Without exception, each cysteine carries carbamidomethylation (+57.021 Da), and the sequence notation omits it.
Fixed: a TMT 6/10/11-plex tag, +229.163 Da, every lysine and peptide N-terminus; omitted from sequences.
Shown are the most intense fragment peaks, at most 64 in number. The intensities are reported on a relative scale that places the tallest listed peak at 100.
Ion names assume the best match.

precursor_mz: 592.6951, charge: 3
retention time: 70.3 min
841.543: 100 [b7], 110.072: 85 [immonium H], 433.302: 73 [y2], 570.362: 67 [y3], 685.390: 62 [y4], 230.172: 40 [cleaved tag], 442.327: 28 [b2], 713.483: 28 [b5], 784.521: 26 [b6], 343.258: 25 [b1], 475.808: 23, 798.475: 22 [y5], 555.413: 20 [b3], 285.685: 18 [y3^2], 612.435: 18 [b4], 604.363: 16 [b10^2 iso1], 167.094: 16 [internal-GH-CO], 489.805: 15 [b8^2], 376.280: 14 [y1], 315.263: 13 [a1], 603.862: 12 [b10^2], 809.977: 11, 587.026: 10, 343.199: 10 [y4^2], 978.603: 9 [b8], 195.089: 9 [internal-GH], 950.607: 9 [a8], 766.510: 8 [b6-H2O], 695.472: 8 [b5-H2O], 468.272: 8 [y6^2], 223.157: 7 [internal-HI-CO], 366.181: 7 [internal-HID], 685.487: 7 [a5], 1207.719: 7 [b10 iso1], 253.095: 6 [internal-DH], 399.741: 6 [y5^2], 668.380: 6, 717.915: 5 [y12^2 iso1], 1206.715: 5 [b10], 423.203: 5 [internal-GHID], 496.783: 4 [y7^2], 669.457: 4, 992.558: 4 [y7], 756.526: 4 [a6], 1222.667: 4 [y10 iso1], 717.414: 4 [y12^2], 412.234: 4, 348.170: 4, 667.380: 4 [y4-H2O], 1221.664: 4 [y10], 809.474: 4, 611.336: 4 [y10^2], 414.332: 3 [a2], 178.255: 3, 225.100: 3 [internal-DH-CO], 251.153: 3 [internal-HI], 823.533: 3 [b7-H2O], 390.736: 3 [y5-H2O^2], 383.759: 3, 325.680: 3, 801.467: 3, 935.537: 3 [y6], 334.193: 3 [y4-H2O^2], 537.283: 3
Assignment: IVLGTAGHIDHGK (very high)
Mods: only the fixed ones | Chemical formula: C74[13C]8H136N20[15N]2O21 | Monoisotopic mass: 1775.0459 Da | Error: +9.9 ppm | Cleavages seen: 12 of 12 | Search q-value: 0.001 | Protein: Selenocysteine-specific elongation factor (Dhaf_4266, B8FUK1) | Neutral mass: 1775.063 Da

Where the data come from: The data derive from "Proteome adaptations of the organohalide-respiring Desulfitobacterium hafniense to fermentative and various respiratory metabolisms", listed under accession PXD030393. Source organism: Desulfitobacterium hafniense DCB-2. Experimental condition: strain: DCB-2; material: cells; extract: OFF-Gel peptide fraction; fraction: 10. The proteins were cleaved with trypsin. Measured on Orbitrap Fusion Lumos (HCD).